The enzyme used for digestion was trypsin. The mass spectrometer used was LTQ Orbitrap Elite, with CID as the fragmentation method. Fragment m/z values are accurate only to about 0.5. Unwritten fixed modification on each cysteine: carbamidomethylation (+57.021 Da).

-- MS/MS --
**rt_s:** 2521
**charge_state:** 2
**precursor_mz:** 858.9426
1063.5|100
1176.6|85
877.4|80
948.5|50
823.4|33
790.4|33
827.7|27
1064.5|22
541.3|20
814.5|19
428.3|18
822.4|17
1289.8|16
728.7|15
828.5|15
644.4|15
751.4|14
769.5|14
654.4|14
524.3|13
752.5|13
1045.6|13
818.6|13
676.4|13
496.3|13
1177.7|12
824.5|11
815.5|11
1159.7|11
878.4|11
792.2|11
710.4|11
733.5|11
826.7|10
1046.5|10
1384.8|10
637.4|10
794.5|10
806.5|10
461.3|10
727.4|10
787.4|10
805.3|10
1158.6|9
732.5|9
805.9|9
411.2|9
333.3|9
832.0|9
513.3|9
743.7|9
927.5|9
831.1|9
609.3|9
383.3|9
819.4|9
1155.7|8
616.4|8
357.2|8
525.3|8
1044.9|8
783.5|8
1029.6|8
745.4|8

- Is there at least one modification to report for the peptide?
  No, there is none to report.

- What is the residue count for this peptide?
  Peptide length = 17 residues.

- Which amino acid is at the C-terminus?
  Lysine, written K.

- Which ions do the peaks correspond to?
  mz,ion
461.3,y5
676.4,y7 +NT
790.4,y8 +N
877.4,y9 +S
948.5,y10 +A
1063.5,y11 +D
1176.6,y12 +L
1289.8,y13 +I
428.3,b4
541.3,b5 +I
654.4,b6 +L
769.5,b7 +D
927.5,b9 +AS
1155.7,b11 +NN
1158.6,y12-H2O
411.2,b4-NH3
524.3,b5-NH3
637.4,b6-NH3
751.4,b7-H2O
822.4,b8-H2O
823.4,b8-NH3
513.3,a5
824.5,b8-NH3 13C
878.4,y9 13C
1064.5,y11 13C
1177.7,y12 13C

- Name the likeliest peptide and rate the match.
  LANEILDASNNTGSAVK
Estimated confidence: 0.99